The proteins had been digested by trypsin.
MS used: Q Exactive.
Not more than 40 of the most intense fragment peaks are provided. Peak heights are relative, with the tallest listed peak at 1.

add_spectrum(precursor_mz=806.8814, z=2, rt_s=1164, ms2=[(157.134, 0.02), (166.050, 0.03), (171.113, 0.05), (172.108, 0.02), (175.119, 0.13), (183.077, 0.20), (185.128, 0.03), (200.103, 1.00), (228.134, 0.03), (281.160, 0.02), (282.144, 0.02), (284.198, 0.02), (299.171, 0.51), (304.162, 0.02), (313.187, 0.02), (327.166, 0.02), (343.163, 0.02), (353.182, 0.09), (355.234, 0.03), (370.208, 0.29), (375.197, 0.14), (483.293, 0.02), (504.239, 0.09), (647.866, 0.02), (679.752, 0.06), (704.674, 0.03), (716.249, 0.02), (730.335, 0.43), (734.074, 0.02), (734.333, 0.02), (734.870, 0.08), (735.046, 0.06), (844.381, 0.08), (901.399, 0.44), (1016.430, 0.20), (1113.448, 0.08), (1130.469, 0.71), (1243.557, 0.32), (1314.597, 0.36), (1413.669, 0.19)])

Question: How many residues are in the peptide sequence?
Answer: Length: 15 residues.

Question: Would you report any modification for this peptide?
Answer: Negative.

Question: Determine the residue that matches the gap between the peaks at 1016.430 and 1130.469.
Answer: Between the peaks lies a gap of 114.039, matching asparagine (N), for which the residue mass is 114.043.

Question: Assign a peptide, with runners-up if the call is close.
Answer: AQVAINDGNPEEAER
Match probability: 99%

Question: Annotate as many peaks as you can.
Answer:
mz,ion
157.134,int. AI-28
171.113,int. VA
172.108,a2
175.119,y1
183.077,b2-17
185.128,int. AI
200.103,b2
228.134,int. QV
281.160,b3-18
282.144,b3-17
284.198,int. VAI
299.171,b3
304.162,y2
343.163,int. IND
353.182,b4-17
370.208,b4
375.197,y3
483.293,b5
504.239,y4
730.335,y6
844.381,y7
901.399,y8
1016.430,y9
1113.448,y10-17
1130.469,y10
1243.557,y11
1314.597,y12
1413.669,y13

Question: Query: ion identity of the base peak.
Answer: m/z 200.103: b2, the first 2 residues (AQ), charge 1+.